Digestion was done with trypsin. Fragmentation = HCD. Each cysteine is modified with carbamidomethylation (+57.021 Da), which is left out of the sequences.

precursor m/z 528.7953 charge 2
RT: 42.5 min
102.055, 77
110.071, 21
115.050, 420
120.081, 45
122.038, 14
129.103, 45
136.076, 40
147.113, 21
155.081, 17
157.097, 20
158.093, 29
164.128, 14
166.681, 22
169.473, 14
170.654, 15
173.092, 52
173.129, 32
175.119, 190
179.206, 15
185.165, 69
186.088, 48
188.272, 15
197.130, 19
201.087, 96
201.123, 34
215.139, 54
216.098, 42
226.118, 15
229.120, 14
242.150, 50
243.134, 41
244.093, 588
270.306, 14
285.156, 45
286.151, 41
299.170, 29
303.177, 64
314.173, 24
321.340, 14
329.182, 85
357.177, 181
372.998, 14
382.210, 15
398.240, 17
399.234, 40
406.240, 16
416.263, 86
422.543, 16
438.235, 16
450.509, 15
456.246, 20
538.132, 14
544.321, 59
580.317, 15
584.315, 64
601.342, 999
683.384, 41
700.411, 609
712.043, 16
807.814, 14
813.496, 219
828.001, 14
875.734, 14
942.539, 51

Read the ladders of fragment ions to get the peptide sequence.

Precursor m/z = 528.7953, charge = 2+, neutral mass = 1055.576 Da.

Take water plus a proton (19.018) as the start and read the y series from the C-terminus:
y1 175.119: +156.101 = R
y2 303.177: +128.058 = Q
y3 416.263: +113.086 = L/I
y4 544.321: +128.058 = Q
y5 601.342: +57.021 = G
y6 700.411: +99.069 = V
y7 813.496: +113.085 = L/I
y8 942.539: +129.043 = E
Spacing between the final y ion and MH+: 114.04 = tentatively N, or G + G

b ladder as read from the N-terminus, with a proton (1.007) as the base:
b? 115.050: +114.043 = tentatively N, or G + G
b? 244.093: +129.043 = E
b? 357.177: +113.084 = L/I
b? 456.246: +99.069 = V

The steps fix <114.043>ELVGQLQR, where a mass stands for residues that they leave open. L stands for leucine or isoleucine, which have the same mass.

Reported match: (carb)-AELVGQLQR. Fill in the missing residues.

114.043: (carb)-A, 114.043 by calculation
The peptide's calculated mass is 1055.572 Da.

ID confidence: firm, 99%
Explained peaks: 102.055 = imm(E) | 115.050 = b(1) | 129.103 = internal VG-28 | 157.097 = internal VG | 158.093 = y(1)-17 | 175.119 = y(1) | 186.088 = internal GQ | 215.139 = internal EL-28 | 216.098 = a(2) | 242.150 = internal QL | 243.134 = internal EL | 244.093 = b(2) | 285.156 = internal VGQ | 286.151 = y(2)-17 | 299.170 = internal GQL | 303.177 = y(2) | 329.182 = a(3) | 357.177 = b(3) | 398.240 = internal LVGQ | 399.234 = y(3)-17 | 416.263 = y(3) | 438.235 = b(4)-18 | 456.246 = b(4) | 544.321 = y(4) | 584.315 = y(5)-17 | 601.342 = y(5) | 683.384 = y(6)-17 | 700.411 = y(6) | 813.496 = y(7) | 942.539 = y(8)